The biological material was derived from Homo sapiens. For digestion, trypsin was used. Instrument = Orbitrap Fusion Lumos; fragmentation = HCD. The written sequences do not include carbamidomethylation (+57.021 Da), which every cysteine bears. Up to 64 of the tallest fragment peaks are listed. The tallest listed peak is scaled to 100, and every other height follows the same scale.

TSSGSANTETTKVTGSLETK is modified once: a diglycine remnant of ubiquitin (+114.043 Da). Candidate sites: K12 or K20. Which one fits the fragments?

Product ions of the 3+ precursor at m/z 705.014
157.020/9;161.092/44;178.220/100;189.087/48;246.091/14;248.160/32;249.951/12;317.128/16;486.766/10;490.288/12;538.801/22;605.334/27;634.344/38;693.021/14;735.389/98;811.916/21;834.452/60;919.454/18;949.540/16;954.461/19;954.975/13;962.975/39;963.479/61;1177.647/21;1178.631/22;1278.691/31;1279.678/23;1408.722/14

Putting the modification on K12 matches y6 at 634.344, y7 at 735.389 and y8 at 834.452; putting it on K20 does not. Site = K12; peptide = TSSGSANTETTK(gg)VTGSLETK.

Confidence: 99%
Peak assignments:
* 161.092 = a2
* 189.087 = b2
* 248.160 = y2
* 490.288 = y4
* 538.801 = y9²⁺
* 634.344 = y6
* 735.389 = y7
* 811.916 = y14²⁺
* 834.452 = y8
* 919.454 = y17²⁺
* 954.461 = y18-NH3²⁺
* 962.975 = y18²⁺
* 963.479 = y18²⁺ iso1
* 1177.647 = y10
* 1278.691 = y11